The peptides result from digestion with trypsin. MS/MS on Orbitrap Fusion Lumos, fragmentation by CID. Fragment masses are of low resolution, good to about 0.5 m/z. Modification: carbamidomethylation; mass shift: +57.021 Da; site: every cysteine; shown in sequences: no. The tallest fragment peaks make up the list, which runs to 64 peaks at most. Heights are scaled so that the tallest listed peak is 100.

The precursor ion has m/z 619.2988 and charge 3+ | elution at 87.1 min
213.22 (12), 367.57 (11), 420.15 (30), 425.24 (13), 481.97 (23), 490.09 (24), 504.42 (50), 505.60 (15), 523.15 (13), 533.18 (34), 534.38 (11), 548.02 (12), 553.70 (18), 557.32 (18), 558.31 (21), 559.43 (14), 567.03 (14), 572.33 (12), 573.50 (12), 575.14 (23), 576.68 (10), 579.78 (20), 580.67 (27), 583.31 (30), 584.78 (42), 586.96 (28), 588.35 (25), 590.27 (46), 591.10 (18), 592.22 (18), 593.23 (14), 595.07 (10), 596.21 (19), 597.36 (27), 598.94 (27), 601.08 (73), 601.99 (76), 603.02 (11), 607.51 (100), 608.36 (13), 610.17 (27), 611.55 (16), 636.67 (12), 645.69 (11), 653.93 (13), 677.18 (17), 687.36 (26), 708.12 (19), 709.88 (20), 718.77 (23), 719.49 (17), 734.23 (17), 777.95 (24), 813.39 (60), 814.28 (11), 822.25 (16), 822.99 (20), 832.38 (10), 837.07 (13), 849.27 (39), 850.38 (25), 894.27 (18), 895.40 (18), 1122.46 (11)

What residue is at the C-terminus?
R, arginine.

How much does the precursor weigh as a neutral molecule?
The neutral mass is 1854.875 Da, from (m/z − 1.00728) × 3.

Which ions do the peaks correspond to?
813.39 = y14-H2O++; 504.42 = b8++; 590.27 = y5; 849.27 = y8; 533.18 = y4; 420.15 = y3; 850.38 = y8 isotope; 718.77 = b13++; 481.97 = y9++; 709.88 = b13-H2O++; 708.12 = b6; 591.10 = y5 isotope; 894.27 = b7; 677.18 = y6; 734.23 = y7; 822.25 = y14++; 425.24 = y8++; 213.22 = b2; 572.33 = y5-H2O; 1122.46 = b9

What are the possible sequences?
{"VLATYCWIDGSGINMR": "secure"}

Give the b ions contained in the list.
b2, b6, b7, b8, b9 and b13.

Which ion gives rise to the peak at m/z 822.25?
Ion: y14++. m/z: 822.25. Corresponds to the last 14 residues (ATYCWIDGSGINMR), charge 2+.

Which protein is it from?
glutamine synthetase (PIBRA_LOCUS12874, A0A9P0TSC0, Pieris brassicae), residues 19 to 34 (not unique: other genes encoding it, 1).